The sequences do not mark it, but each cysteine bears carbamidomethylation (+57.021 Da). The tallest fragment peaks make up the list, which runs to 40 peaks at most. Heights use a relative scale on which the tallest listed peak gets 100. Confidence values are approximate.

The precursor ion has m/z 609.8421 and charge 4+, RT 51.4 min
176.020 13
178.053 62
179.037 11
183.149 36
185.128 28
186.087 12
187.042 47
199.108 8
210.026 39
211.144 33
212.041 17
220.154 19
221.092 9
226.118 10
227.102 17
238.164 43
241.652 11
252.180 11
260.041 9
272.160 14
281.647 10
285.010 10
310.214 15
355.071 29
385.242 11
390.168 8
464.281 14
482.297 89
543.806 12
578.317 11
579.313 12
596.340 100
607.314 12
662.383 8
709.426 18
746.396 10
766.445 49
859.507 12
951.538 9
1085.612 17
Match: TK(+8)PIVK(+8)PQTSPEYGQGINPISR(+10) (good)
Mods: a heavy SILAC label on K2, a heavy SILAC label on K6 and a heavy SILAC label on R22 | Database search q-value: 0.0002 | From protein: Double-stranded RNA-binding protein Staufen homolog 1 (STAU1, O95793) | Position in protein: 269-290 | Taxon: Homo sapiens | Observed mass: 2435.339 Da | Order not shown by the fragments: T1-K2, P3-Q15
Assigned peaks: 183.149 internal-PI-CO; 185.128 y1; 186.087 internal-GQ; 199.108 internal-PE-CO; 211.144 internal-PI; 220.154 b2-H2O; 221.092 internal-YG; 226.118 internal-PQ; 227.102 internal-PE; 238.164 b2; 241.652 y4(2+); 272.160 y2; 310.214 internal-PIV; 385.242 y3; 390.168 internal-PEY; 464.281 y4-H2O; 482.297 y4; 579.313 y5-NH3; 596.340 y5; 709.426 y6; 766.445 y7

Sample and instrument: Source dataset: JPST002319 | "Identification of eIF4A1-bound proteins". The analysed material came from Homo sapiens. Protease used: trypsin. MS/MS acquired on Q Exactive.